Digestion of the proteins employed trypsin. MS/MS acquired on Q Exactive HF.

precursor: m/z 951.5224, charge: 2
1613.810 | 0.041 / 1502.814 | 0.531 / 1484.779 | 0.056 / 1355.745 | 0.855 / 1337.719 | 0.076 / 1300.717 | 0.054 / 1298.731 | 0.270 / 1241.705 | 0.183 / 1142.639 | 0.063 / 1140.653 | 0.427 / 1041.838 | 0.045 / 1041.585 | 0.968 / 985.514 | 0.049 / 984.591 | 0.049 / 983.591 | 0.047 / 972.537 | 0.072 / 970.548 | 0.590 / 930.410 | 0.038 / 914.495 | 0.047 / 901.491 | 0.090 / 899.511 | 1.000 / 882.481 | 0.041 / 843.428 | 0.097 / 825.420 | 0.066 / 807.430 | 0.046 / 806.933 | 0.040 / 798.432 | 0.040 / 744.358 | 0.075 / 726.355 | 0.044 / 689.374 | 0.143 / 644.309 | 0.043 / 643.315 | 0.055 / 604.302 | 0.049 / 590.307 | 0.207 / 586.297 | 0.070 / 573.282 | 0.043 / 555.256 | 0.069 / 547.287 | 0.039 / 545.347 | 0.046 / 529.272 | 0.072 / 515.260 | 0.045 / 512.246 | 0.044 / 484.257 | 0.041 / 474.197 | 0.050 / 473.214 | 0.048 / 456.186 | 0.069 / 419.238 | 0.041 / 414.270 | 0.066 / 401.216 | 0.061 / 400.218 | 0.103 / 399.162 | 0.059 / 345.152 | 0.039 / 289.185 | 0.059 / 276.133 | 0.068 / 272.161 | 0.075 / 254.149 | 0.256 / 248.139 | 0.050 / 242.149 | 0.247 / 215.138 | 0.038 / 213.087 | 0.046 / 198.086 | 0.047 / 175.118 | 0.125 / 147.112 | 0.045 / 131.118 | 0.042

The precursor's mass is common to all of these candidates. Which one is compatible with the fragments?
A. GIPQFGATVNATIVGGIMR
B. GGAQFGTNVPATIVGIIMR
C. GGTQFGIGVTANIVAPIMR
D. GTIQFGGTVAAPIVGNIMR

D (GTIQFGGTVAAPIVGNIMR). Compare the matched b and y ions: 3 for A, 2 for B, 3 for C and 16 for D.

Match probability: 90%
Fragment annotation: {"175.118": "y1", "419.238": "y3", "590.307": "y5", "689.374": "y6", "899.511": "y8", "970.548": "y9", "1041.585": "y10", "1140.653": "y11", "1241.705": "y12", "1298.731": "y13", "1355.745": "y14", "1502.814": "y15", "272.161": "b3", "400.218": "b4", "547.287": "b5", "604.302": "b6", "573.282": "y5-NH3", "882.481": "y8-NH3", "806.933": "y16-H2O²⁺", "807.430": "y16-NH3²⁺", "914.495": "y18-NH3²⁺", "254.149": "b3-H2O", "529.272": "b5-H2O", "586.297": "b6-H2O", "643.315": "b7-H2O", "644.309": "b7-NH3", "843.428": "b9-H2O", "985.514": "b11-H2O", "215.138": "TI internal", "242.149": "IQ internal", "248.139": "QF-CO internal", "276.133": "QF internal"}